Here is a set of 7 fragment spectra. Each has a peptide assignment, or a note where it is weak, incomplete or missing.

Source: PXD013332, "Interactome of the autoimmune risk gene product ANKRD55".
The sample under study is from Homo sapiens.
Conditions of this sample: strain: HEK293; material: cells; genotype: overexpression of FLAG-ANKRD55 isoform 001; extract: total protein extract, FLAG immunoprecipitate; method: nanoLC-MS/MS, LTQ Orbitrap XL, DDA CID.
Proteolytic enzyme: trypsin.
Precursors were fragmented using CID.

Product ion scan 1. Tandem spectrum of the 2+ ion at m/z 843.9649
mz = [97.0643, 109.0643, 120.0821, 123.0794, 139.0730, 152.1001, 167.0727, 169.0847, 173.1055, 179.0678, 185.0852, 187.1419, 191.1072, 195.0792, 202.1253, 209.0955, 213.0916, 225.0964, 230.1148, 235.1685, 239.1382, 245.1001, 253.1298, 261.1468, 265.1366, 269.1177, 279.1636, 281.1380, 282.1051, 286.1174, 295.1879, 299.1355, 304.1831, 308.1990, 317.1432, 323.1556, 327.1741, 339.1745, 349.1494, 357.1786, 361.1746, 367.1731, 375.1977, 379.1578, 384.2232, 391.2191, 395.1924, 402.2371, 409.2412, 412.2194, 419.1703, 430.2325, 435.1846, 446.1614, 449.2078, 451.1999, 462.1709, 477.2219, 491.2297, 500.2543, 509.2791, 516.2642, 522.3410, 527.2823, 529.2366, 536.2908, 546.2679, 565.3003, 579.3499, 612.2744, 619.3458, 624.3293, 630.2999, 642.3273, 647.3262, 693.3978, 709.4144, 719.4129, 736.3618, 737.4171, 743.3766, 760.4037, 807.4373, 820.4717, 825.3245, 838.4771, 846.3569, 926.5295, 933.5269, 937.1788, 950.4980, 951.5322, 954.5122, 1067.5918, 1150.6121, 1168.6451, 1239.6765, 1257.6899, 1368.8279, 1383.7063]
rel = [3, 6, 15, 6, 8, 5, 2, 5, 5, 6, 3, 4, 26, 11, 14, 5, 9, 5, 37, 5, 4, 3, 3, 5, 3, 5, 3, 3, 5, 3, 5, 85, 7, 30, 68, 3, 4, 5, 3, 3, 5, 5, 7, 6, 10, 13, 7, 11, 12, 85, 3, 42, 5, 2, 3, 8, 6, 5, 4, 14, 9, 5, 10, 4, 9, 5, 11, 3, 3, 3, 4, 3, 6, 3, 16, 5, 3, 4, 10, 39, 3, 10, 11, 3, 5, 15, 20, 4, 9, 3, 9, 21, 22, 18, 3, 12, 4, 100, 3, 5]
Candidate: TQSLPPITLGNNFLTA, secure
Bond coverage: 10 of 15
Peaks accounted for:
immonium F 120.0821
b2 230.1148
b3-H2O 299.1355
y3 304.1831
int(LPP) 308.1990
b3 317.1432
a4 402.2371
int(PPIT) 409.2412
b4-H2O 412.2194
b4 430.2325
b5-H2O 509.2791
b5 527.2823
y5 565.3003
int(PPITLG) 579.3499
b6 624.3293
b7-H2O 719.4129
y7 736.3618
b7 737.4171
b8-H2O 820.4717
b8 838.4771
b9-H2O 933.5269
y9 950.4980
b9 951.5322
y12-H2O 1239.6765
y12 1257.6899
b13 1383.7063

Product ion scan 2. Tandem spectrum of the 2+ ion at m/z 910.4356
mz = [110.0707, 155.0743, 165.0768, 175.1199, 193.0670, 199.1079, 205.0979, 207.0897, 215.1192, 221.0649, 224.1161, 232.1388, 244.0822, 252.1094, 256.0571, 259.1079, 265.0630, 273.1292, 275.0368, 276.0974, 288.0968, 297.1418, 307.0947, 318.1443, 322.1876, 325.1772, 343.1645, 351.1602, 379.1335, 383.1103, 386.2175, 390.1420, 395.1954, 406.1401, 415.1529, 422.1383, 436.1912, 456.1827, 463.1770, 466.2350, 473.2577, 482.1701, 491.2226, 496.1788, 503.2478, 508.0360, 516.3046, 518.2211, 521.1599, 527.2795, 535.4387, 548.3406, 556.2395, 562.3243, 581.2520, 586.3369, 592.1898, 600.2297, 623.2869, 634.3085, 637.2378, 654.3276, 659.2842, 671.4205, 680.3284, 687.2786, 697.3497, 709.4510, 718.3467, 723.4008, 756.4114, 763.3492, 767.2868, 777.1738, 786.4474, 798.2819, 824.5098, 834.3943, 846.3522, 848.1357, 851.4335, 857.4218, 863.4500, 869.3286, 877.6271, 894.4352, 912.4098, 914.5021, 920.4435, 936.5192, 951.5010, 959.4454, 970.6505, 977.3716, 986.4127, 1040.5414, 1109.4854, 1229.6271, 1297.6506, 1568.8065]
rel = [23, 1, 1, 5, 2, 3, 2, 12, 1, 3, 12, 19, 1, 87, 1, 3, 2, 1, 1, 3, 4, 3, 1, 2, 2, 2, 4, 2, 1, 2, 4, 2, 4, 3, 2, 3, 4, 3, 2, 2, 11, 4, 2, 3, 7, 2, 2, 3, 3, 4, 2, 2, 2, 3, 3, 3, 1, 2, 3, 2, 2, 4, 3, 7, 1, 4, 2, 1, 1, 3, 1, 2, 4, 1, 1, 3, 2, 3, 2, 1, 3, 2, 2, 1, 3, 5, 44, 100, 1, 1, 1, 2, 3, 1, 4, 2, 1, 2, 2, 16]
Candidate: HNPSSGQNFQHLSPNR, secure
Bond coverage: 9 of 15
Peaks accounted for:
immonium H 110.0707
y1 175.1199
a2 224.1161
b2 252.1094
y3 386.2175
b4 436.1912
y4 473.2577
y5 586.3369
y6 723.4008
y7 851.4335
y11 1297.6506

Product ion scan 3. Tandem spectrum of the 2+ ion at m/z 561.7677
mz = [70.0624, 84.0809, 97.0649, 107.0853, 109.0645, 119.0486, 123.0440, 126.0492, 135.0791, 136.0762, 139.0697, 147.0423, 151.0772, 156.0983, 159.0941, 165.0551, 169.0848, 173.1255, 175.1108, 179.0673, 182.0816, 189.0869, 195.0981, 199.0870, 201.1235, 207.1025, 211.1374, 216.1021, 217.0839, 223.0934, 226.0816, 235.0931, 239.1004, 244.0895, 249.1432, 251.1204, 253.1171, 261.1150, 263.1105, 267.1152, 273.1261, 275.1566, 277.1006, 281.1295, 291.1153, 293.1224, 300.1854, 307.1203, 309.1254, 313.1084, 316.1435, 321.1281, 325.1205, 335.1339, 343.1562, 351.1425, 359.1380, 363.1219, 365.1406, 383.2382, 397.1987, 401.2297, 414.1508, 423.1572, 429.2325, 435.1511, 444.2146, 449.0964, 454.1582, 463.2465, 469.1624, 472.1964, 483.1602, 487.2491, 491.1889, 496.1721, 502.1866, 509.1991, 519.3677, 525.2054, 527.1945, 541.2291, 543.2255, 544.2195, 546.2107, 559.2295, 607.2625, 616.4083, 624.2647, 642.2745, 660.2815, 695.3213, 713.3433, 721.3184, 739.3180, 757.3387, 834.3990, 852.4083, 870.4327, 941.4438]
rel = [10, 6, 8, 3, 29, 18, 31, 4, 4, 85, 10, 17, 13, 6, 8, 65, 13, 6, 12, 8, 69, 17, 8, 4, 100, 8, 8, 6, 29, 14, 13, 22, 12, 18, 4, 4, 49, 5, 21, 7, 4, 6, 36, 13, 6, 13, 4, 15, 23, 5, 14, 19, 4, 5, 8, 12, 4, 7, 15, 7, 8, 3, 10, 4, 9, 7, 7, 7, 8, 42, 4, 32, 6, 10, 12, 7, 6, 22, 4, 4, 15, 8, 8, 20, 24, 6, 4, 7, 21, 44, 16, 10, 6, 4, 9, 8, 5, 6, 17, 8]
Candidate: DINESTPLAY, secure
Bond coverage: 7 of 9
Peaks accounted for:
immonium P 70.0624
immonium Y 136.0762
y1 182.0816
a2 201.1235
y2 253.1171
b3 343.1562
y4 463.2465
b4 472.1964
b5-H2O 541.2291
b5 559.2295
b6-H2O 642.2745
b6 660.2815
b7-H2O 739.3180
b7 757.3387
b8-H2O 852.4083
b8 870.4327
b9 941.4438

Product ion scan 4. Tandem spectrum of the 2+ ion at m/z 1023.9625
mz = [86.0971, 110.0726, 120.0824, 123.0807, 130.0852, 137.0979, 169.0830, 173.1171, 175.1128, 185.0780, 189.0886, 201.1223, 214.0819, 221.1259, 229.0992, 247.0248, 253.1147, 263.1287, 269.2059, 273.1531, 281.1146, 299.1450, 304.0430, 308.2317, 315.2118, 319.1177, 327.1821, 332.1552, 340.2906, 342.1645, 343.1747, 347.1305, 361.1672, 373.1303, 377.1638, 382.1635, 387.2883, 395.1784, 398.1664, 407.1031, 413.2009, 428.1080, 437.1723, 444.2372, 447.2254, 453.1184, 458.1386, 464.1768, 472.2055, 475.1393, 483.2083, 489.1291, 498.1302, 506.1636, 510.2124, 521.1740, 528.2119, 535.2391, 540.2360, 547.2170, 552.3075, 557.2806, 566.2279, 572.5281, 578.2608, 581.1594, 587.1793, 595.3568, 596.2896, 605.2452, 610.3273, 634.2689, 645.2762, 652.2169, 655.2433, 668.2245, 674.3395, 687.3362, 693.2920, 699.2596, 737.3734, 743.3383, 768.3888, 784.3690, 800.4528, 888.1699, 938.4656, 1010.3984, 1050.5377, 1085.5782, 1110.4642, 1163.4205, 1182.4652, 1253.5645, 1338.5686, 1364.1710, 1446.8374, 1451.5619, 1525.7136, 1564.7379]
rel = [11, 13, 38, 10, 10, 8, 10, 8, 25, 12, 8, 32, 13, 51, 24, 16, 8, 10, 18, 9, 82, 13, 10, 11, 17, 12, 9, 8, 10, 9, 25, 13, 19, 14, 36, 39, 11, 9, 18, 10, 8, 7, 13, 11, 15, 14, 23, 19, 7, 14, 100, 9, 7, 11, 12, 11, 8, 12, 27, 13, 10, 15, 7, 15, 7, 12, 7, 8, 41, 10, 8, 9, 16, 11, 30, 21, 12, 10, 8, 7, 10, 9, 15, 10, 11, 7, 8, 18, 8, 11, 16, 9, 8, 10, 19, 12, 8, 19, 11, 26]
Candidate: YREEDTSEVNDIITTFD, secure
Bond coverage: 9 of 16
Peaks accounted for:
immonium L/I 86.0971
immonium F 120.0824
y2 281.1146
y3 382.1635
y4 483.2083
b4 578.2608
y5 596.2896
b5 693.2920
y8 938.4656
b8 1010.3984
b11 1338.5686
b13 1564.7379

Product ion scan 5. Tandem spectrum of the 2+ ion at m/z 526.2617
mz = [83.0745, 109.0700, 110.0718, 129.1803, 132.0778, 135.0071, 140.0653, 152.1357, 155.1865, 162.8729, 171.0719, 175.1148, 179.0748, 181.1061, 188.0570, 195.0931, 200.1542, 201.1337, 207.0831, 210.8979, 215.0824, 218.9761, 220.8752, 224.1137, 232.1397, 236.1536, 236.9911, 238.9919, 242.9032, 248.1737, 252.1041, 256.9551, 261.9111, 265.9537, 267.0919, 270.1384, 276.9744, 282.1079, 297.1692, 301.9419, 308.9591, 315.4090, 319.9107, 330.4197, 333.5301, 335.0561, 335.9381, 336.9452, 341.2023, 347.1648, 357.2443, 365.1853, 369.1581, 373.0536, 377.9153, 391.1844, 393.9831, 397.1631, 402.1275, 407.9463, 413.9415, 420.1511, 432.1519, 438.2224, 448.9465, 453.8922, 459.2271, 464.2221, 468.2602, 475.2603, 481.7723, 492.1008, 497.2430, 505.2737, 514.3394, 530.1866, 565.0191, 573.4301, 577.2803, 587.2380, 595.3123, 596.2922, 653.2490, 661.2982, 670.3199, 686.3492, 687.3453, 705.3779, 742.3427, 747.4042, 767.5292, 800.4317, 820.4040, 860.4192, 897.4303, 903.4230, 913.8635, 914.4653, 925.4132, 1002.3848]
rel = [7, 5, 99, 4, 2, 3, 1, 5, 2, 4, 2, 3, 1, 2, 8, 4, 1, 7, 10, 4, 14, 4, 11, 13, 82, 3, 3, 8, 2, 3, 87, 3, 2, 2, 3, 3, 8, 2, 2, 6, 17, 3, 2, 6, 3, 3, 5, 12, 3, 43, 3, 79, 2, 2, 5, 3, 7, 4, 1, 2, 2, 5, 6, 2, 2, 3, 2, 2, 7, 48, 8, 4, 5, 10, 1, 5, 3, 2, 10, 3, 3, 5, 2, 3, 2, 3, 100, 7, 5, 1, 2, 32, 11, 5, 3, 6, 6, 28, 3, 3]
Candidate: HNIPDKN[Deamidated]GR, probable
Bond coverage: 6 of 8
Peaks accounted for:
immonium H 110.0718
a2 224.1137
y2 232.1397
b2 252.1041
y3 347.1648
y4 475.2603
b5 577.2803
y6-NH3 670.3199
y6 687.3453
b6 705.3779
y7 800.4317
b7 820.4040
y8-NH3 897.4303
y8 914.4653

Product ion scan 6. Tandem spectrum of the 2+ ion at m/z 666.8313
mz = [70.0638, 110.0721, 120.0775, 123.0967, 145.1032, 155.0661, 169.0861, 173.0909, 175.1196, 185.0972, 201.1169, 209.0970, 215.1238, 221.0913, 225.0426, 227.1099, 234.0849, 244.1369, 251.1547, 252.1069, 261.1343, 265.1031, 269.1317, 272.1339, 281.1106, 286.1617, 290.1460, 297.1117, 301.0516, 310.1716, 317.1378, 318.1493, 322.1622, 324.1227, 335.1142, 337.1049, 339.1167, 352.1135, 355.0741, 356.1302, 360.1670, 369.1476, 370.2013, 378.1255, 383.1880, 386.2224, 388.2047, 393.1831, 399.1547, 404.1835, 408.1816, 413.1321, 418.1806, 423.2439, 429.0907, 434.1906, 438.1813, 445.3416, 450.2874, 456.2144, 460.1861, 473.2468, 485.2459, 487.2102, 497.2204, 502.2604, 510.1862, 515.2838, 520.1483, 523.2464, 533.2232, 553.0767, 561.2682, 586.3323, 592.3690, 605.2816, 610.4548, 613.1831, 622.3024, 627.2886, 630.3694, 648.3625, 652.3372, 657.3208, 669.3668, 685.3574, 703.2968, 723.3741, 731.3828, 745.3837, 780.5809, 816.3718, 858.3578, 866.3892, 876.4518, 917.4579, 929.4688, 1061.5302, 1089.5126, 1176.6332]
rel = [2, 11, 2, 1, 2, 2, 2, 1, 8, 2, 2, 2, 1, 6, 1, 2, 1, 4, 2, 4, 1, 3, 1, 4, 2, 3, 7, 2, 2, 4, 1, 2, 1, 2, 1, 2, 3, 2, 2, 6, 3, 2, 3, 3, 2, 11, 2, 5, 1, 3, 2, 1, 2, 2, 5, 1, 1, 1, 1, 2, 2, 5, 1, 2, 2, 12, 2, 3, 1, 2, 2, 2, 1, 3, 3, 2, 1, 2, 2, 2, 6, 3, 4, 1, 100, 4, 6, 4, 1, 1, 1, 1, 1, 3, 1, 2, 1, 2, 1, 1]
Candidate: SRSEQDLLNN[Deamidated]R, uncertain; or SRSEQDLLN[Deamidated]NR, outside chance
The peaks do not settle the modification site.
Peaks accounted for (top candidate):
y1 175.1196
b2-NH3 227.1099
b2 244.1369
y2-H2O 272.1339
y2 290.1460
y3 404.1835
y5 630.3694
b6 703.2968
y6 745.3837
b7 816.3718
b8 929.4688
y9 1089.5126

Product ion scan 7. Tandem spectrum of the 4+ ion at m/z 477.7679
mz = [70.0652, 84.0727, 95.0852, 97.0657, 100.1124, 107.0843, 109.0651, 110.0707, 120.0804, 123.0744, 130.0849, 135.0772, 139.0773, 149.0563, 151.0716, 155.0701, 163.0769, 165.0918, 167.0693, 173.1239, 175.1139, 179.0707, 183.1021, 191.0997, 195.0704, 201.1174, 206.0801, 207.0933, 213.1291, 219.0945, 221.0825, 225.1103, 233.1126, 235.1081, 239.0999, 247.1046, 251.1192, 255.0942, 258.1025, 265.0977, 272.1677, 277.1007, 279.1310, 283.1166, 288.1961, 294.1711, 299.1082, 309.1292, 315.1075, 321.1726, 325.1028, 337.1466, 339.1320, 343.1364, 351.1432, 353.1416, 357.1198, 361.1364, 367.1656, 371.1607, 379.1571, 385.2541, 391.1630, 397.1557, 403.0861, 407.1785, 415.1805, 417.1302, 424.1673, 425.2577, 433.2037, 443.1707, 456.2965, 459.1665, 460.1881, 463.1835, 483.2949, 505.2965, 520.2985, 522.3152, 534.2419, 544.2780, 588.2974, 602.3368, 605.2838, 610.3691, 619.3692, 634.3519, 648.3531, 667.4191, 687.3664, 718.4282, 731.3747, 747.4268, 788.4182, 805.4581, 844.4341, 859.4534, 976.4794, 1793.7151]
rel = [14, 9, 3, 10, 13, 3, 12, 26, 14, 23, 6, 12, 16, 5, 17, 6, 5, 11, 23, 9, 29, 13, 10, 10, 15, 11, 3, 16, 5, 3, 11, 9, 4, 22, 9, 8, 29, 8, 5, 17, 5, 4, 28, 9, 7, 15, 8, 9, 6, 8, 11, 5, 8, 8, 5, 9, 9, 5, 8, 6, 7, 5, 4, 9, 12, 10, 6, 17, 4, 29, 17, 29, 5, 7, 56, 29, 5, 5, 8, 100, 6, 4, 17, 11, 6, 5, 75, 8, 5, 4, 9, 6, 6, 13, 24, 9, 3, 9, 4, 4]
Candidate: LSVRPGHQEVSVPPHLR, secure
Bond coverage: 8 of 16
Peaks accounted for:
immonium P 70.0652
immonium H 110.0707
y3 425.2577
b4 456.2965
y4-NH3 505.2965
y4 522.3152
y5-NH3 602.3368
b6 610.3691
y5 619.3692
y6 718.4282
b7 747.4268
y7 805.4581